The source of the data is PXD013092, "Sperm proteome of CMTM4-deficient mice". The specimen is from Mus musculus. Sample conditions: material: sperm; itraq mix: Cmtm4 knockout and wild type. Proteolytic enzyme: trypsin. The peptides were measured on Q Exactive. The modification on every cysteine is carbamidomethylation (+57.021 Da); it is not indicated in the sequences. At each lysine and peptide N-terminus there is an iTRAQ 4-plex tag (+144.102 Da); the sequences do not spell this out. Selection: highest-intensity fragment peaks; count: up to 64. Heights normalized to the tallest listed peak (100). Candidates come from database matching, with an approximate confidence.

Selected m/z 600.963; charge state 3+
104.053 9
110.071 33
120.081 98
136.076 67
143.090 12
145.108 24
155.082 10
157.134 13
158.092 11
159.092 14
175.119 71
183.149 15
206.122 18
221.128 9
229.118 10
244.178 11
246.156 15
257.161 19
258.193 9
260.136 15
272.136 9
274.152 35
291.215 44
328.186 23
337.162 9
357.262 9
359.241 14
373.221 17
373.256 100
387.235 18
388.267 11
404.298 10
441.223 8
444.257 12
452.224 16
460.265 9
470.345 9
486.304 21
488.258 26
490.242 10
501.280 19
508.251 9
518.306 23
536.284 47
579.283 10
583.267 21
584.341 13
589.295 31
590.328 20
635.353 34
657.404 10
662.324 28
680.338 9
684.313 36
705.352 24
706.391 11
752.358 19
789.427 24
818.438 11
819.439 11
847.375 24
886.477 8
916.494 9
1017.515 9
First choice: VYEVATFYTMYNR
Match probability: 0.98
Modified residues: only the fixed ones
Calculated monoisotopic mass: 1799.8674 Da
Share of listed intensity explained: 38%
Bond coverage: 9 of 12
Protein: NADH dehydrogenase [ubiquinone] flavoprotein 2, mitochondrial (Ndufv2, Q9D6J6)
Organism: Mus musculus
Observed mass: 1799.867 Da
Order not fixed by the main ion series: Y2-E3, T6-F7, Y11-N12
Fragment annotation:
y1 175.12
y3 452.22
y4 583.27
y5 684.31
y6 847.38
b1 244.18
b3 536.28
b4 635.35
b5 706.39
y1-NH3 158.09
y2-NH3 272.14
b6-H2O 789.43
M immonium 104.05
F immonium 120.08
Y immonium 136.08
cleaved tag 145.11